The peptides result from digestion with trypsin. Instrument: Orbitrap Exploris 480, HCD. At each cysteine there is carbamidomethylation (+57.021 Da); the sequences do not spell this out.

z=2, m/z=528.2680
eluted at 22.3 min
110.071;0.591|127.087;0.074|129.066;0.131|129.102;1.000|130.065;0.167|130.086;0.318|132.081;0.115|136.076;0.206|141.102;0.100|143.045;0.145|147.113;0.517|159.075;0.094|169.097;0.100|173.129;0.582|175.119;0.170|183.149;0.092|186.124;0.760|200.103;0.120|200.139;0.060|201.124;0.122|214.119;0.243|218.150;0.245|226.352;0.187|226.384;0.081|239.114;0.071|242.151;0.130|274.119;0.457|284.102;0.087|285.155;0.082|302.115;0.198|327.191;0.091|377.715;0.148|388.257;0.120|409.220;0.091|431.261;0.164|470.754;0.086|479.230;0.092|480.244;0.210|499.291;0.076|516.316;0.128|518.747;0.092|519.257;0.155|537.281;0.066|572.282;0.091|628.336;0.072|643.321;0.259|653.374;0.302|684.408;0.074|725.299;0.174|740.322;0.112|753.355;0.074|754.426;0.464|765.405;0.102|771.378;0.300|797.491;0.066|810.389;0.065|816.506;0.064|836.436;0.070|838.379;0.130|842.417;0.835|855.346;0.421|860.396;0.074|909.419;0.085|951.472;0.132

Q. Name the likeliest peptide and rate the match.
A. DWTHQGIAK
ID confidence: confident

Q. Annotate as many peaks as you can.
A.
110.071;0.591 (imm. H)|127.087;0.074 (unassigned)|129.066;0.131 (unassigned)|129.102;1.000 (y1-18)|130.065;0.167 (unassigned)|130.086;0.318 (y1-17)|132.081;0.115 (unassigned)|136.076;0.206 (unassigned)|141.102;0.100 (unassigned)|143.045;0.145 (unassigned)|147.113;0.517 (y1)|159.075;0.094 (unassigned)|169.097;0.100 (unassigned)|173.129;0.582 (unassigned)|175.119;0.170 (unassigned)|183.149;0.092 (unassigned)|186.124;0.760 (unassigned)|200.103;0.120 (unassigned)|200.139;0.060 (y2-18)|201.124;0.122 (y2-17)|214.119;0.243 (unassigned)|218.150;0.245 (y2)|226.352;0.187 (unassigned)|226.384;0.081 (unassigned)|239.114;0.071 (unassigned)|242.151;0.130 (internal GIA)|274.119;0.457 (a2)|284.102;0.087 (b2-18)|285.155;0.082 (unassigned)|302.115;0.198 (b2)|327.191;0.091 (y6(2+))|377.715;0.148 (y7(2+))|388.257;0.120 (y4)|409.220;0.091 (unassigned)|431.261;0.164 (unassigned)|470.754;0.086 (y8(2+))|479.230;0.092 (unassigned)|480.244;0.210 (unassigned)|499.291;0.076 (y5-17)|516.316;0.128 (y5)|518.747;0.092 (unassigned)|519.257;0.155 (precursor-18(2+))|537.281;0.066 (unassigned)|572.282;0.091 (unassigned)|628.336;0.072 (unassigned)|643.321;0.259 (unassigned)|653.374;0.302 (y6)|684.408;0.074 (unassigned)|725.299;0.174 (b6)|740.322;0.112 (unassigned)|753.355;0.074 (unassigned)|754.426;0.464 (y7)|765.405;0.102 (unassigned)|771.378;0.300 (unassigned)|797.491;0.066 (unassigned)|810.389;0.065 (a7)|816.506;0.064 (unassigned)|836.436;0.070 (unassigned)|838.379;0.130 (b7)|842.417;0.835 (unassigned)|855.346;0.421 (unassigned)|860.396;0.074 (unassigned)|909.419;0.085 (b8)|951.472;0.132 (unassigned)

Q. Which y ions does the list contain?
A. y1, y2, y4, y5, y6, y7 and y8.

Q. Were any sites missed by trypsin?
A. No.